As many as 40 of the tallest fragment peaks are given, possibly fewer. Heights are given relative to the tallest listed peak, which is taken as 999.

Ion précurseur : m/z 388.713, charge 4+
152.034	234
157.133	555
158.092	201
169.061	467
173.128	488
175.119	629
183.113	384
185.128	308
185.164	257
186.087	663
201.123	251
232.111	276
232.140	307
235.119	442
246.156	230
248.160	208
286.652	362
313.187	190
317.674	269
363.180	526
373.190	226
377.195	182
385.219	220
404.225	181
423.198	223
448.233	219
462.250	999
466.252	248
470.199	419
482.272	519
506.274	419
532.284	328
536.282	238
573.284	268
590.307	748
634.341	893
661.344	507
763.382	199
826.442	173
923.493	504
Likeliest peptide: GQVLCKPGSVTPHTK
P(correct): 99%
Runners-up: n/a
Calculated mass: 1550.8239 Da
Intensity explained: 34%
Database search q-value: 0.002
Species: Ruegeria pomeroyi
Stretches of unproven order: G1-Q2, L4-K6, G8-T11, T14-K15
Assignments: 248.160 = y2 | 385.219 = y3 | 482.272 = y4 | 826.442 = y8 | 923.493 = y9 | 462.250 = y9 2+ | 634.341 = y12 2+ | 317.674 = y12 4+ | 186.087 = b2 | 169.061 = b2-NH3 | 158.092 = a2

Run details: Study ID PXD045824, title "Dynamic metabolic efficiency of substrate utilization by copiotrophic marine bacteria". Species in the dataset: Alteromonas macleodii and Ruegeria pomeroyi DSS-3. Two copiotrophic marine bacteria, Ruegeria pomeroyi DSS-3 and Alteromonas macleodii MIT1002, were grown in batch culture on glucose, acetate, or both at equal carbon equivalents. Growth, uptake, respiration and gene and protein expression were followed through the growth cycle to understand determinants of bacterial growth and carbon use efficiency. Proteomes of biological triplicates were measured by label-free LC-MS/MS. Sample conditions: strain: DSS-3; material: cells; medium: glucose + acetate. Digested with trypsin. The instrument in this experiment was Orbitrap Fusion.